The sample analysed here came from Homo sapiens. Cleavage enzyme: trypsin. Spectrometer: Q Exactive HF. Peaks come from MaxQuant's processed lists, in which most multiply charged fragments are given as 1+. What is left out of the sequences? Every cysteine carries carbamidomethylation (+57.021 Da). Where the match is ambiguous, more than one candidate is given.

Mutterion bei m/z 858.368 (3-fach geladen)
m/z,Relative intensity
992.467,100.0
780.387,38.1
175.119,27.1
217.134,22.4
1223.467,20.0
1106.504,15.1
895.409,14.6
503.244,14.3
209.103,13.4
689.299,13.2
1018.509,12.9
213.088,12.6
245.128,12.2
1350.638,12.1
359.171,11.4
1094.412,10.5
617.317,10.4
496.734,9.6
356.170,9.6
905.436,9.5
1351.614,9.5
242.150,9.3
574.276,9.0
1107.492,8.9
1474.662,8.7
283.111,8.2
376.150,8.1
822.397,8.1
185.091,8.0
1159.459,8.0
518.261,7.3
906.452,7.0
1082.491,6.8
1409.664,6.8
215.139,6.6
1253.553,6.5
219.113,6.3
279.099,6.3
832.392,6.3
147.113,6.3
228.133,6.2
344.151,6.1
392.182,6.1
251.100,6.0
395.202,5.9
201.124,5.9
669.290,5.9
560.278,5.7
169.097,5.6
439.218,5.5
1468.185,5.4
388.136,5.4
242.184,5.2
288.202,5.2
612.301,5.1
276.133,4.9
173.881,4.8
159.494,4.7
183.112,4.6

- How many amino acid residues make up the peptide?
  Residues: 21.

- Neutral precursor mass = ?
  Applying (m/z − 1.00728) × 3 yields 2572.082 Da.

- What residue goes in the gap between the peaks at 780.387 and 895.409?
  Observed difference: 115.022. Matching residue: aspartate (D). Residue mass: 115.027.

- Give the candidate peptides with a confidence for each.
  AHFFADM[+15.9949]EEEPFNPDYVEVDR
Estimated confidence: confident, 99%
Runners-up: nothing close

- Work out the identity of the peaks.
  y8 = 992.467, y6 = 780.387, y1 = 175.119, int PF-28 = 217.134, b10 = 1223.467, y9 = 1106.504, y7 = 895.409, b4 = 503.244, b2 = 209.103, b6 = 689.299, int PD = 213.088, int PF = 245.128, y11 = 1350.638, int PFN = 359.171, b9 = 1094.412, y5 = 617.317, y8^2 = 496.734, b3 = 356.170, b5 = 574.276, int PDY = 376.150, int PD-28 = 185.091, b10-64 = 1159.459, y4 = 518.261, int FA = 219.113, int DY = 279.099, int YVE = 392.182, int DY-28 = 251.100, int EEE = 388.136

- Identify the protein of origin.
  Chromodomain-helicase-DNA-binding protein 9 (CHD9, Q3L8U1), residues 757 to 777.

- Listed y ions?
  y1, y4, y5, y6, y7, y8, y9 and y11.

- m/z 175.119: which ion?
  That peak, m/z 175.119, is y1: the last residue (R), charge 1+.